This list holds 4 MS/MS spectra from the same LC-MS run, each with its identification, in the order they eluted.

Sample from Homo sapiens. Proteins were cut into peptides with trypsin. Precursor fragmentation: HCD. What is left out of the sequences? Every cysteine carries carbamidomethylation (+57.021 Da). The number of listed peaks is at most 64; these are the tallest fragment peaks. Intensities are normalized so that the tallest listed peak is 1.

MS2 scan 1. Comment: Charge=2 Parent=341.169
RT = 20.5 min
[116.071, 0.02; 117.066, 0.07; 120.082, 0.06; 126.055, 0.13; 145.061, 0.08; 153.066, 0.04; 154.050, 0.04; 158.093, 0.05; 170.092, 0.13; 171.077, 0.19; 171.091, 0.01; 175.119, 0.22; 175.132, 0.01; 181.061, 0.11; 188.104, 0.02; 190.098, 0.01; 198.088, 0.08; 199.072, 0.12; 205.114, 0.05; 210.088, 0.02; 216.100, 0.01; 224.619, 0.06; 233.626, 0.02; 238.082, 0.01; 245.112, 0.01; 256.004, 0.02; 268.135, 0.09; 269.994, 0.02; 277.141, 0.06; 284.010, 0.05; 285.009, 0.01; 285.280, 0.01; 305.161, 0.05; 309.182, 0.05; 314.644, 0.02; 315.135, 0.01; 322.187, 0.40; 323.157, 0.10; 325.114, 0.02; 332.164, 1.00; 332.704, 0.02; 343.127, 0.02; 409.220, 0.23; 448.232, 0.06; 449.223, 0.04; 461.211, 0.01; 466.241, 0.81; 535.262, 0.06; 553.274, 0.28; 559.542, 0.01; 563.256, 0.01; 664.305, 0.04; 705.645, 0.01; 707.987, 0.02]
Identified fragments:
117.066: int(SG-CO)
120.082: imm. F
145.061: int(SG)
158.093: y1-NH3
175.119: y1
188.104: a2
198.088: b2-H2O
199.072: b2-NH3
216.100: b2
224.619: y4-H2O++
233.626: y4++
268.135: y5-H2O++
277.141: y5++
305.161: y2-NH3
322.187: y2
332.164: prec-H2O++
343.127: b4-NH3
409.220: y3
448.232: y4-H2O
466.241: y4
535.262: y5-H2O
553.274: y5
Top candidate: QSGSFR, probability 99%
PTMs: none; Theoretical neutral mass: 680.3242 Da; Bonds covered: 5 of 5

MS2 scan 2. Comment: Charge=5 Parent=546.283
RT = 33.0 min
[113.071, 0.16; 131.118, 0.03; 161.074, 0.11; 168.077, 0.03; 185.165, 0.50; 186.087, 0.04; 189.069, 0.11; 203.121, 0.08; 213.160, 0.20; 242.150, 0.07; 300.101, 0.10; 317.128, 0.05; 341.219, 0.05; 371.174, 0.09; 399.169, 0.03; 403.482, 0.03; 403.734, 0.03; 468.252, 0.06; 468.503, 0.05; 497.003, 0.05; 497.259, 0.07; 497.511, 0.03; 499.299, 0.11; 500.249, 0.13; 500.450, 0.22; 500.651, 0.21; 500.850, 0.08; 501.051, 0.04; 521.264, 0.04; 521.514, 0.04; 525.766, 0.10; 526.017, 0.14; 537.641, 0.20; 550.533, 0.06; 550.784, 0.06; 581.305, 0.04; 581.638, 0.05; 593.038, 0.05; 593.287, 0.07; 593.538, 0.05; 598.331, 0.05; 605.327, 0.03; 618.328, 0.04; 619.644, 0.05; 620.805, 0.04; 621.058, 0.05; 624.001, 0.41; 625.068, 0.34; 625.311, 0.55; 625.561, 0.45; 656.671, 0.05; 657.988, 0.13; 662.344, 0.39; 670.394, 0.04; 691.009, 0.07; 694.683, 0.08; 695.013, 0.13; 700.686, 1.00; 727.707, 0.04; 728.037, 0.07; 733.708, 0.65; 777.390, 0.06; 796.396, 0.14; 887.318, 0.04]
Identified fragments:
161.074: int(GM-CO)
185.165: a2
186.087: int(QG)
189.069: int(GM)
213.160: b2
242.150: int(LQ)
317.128: int(QGM)
341.219: b3
499.299: y14+++
537.641: y15+++
624.001: y18+++
662.344: y19+++
670.394: y13++
700.686: y20+++
733.708: y21+++
777.390: y22+++
796.396: y23+++
Top candidate: VLQGMVDDGSDDRPAGTRSVRAPVTK, probability 90%
PTMs: none; Theoretical neutral mass: 2726.3770 Da; Bonds covered: 10 of 25; Species: Homo sapiens

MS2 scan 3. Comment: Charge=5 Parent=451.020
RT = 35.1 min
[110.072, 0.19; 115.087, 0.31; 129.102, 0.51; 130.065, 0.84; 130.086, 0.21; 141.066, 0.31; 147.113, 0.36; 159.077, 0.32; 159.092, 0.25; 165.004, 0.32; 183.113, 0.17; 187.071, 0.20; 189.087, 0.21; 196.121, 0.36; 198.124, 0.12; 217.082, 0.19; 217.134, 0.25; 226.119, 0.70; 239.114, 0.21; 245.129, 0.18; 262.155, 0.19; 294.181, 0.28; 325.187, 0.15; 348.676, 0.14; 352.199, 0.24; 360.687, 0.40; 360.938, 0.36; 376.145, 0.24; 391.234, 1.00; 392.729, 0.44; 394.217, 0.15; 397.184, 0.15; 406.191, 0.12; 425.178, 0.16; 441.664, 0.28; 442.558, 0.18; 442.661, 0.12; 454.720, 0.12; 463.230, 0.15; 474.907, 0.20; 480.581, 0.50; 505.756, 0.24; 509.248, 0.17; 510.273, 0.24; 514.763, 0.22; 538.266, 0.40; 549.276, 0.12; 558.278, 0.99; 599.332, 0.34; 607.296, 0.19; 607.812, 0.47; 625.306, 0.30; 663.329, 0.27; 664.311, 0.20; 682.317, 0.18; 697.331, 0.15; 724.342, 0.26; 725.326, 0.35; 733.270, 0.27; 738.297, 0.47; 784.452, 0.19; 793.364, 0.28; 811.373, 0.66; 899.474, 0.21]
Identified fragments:
110.072: imm. H
129.102: y1-H2O
130.086: y1-NH3
147.113: y1
159.077: a2
159.092: imm. W
187.071: b2
189.087: int(SE-CO)
196.121: y3++
217.082: int(SE)
217.134: int(PF-CO)
239.114: int(TH)
245.129: int(PF)
262.155: y7+++
294.181: y2
352.199: int(THL)
391.234: y3
392.729: y7++
394.217: int(GKAH)
397.184: b7-H2O++
406.191: b7++
425.178: b4
454.720: b8++
505.756: y9-H2O++
514.763: y9++
538.266: b5
549.276: y10-H2O++
558.278: y10++
599.332: y5
607.812: y11++
663.329: y12-H2O++
724.342: b6
784.452: y7
793.364: b7-H2O
811.373: b7
899.474: y8
Top candidate: GETHLWSPQ[Deamidated]VSEDGKAHPFK, probability 85%; else GETHLWSPQVSEDGKAHPFK selected as M+1, probability 15%
PTMs: deamidation on Q9; Theoretical neutral mass: 2250.0705 Da; Bonds covered: 15 of 19; Species: Homo sapiens

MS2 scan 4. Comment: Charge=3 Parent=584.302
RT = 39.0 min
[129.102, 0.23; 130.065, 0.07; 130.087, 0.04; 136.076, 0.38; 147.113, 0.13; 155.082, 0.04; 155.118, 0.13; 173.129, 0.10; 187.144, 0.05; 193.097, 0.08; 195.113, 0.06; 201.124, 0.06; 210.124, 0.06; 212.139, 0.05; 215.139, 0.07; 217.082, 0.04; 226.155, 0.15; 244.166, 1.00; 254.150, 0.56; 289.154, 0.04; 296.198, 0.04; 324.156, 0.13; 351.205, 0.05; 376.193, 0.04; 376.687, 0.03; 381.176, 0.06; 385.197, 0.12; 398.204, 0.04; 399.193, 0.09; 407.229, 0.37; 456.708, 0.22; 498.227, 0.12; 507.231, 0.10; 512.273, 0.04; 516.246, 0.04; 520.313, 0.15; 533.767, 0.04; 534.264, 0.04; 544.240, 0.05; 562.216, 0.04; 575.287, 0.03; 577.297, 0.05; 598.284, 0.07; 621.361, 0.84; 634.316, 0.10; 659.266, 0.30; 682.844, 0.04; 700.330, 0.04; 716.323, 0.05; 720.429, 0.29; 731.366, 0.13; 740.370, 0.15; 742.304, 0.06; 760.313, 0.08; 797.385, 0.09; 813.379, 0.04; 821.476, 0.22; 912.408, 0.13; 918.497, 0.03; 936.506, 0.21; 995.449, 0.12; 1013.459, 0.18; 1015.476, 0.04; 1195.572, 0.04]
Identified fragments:
129.102: y1-H2O
130.087: y1-NH3
136.076: imm. Y
147.113: y1
173.129: int(TV-CO)
187.144: int(TL-CO)
195.113: int(PP)
201.124: int(TV)
215.139: int(TL)
217.082: int(DT)
226.155: y2-H2O
244.166: y2
254.150: b2-H2O
289.154: b5-H2O++
324.156: int(PPE)
351.205: b3-H2O
381.176: int(PPEG)
399.193: b7-H2O++
407.229: y3
456.708: b8-H2O++
507.231: b9-H2O++
520.313: y4
544.240: int(PPEGY)
562.216: int(PEGYD)
577.297: b5-H2O
621.361: y5
634.316: b6-H2O
659.266: int(PPEGYD)
682.844: y12-H2O++
720.429: y6
731.366: y13-H2O++
740.370: y13++
797.385: b7-H2O
821.476: y7
912.408: b8-H2O
918.497: y8-H2O
936.506: y8
1013.459: b9-H2O
Top candidate: [Acetyl]-TKPPEGYDTVTLYPK, probability 99%
PTMs: acetylation on the N-terminus; Theoretical neutral mass: 1749.8825 Da; Bonds covered: 9 of 14; Species: Homo sapiens